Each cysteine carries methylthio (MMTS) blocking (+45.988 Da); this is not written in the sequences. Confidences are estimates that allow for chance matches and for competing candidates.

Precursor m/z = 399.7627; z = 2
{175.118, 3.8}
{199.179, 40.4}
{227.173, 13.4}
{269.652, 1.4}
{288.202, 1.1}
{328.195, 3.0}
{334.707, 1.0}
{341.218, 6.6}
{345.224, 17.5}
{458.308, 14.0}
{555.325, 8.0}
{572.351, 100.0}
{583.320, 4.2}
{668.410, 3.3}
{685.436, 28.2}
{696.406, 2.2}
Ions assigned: 175.118 is y1, 199.179 is a2, 227.173 is b2, 288.202 is y2, 328.195 is y3-NH3, 334.707 is y6-NH3^2+, 341.218 is b3, 345.224 is y3, 458.308 is y4, 555.325 is y5-NH3, 572.351 is y5, 668.410 is y6-NH3, 685.436 is y6
Suggested sequence: LLNIGLR
Reliability: very high
PTMs: none | Calculated mass: 797.5123 Da | Error: -1.8 ppm | Bonds covered: 6 of 6 | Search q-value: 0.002

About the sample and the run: Peptides were produced with trypsin as the protease. MS instrument: LTQ Orbitrap Elite.